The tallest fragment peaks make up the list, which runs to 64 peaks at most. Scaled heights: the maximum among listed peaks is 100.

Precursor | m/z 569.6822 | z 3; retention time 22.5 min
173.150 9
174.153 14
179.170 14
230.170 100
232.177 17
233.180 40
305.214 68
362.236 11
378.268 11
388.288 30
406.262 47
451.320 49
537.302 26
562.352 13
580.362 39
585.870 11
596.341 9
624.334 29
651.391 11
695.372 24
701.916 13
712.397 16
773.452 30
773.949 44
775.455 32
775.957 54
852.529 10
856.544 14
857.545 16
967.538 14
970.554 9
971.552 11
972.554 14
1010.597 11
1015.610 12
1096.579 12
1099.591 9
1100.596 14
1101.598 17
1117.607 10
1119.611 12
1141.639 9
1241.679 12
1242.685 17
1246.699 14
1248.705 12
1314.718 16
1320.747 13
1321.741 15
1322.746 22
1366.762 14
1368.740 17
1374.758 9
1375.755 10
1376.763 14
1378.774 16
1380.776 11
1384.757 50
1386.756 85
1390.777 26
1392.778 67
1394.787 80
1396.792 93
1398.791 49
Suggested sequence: (+304.21)-TMSAK(+304.21)EK(+304.21) 99%
Formula: C56[13C]21H134N12[15N]6O21S; Share of listed intensity explained: 21%; Cleavages seen: 6 of 6; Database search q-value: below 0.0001; Measured neutral mass: 1706.025 Da
Fragment matches:
  305.214 cleaved tag
  378.268 a1
  406.262 b1
  451.320 y1
  537.302 b2
  562.352 y2-H2O
  580.362 y2
  585.870 y5(2+)
  596.341 a3
  624.334 b3
  651.391 y6(2+)
  695.372 b4

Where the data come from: Source organism: Homo sapiens. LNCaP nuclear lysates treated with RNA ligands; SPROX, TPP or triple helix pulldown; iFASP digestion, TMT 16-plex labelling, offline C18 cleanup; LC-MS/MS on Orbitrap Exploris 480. Conditions of this sample: strain: LNCaP; material: nuclear lysate. Proteins were proteolysed with trypsin. Fragmentation: HCD; instrument: Orbitrap Exploris 480.